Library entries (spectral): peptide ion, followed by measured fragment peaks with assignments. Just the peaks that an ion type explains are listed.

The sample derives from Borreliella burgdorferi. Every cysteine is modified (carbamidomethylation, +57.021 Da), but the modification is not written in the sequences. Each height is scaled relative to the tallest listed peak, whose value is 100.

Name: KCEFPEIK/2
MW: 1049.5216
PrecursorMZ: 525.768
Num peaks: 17
84.045 8 immonium E-H2O
84.081 30 immonium K-NH3
86.097 55 immonium L/I
102.055 6 immonium E
120.081 4 immonium F
129.102 71 y1-H2O
130.086 23 y1-NH3
147.113 43 y1
235.145 4 y4-NH3^2+
242.187 5 y2-H2O
260.197 52 y2
340.188 17 int PEI
371.231 4 y3-H2O
387.168 6 b6-H2O^2+
389.240 4 y3
468.284 5 y4-H2O
486.294 100 y4
Certainty: 99%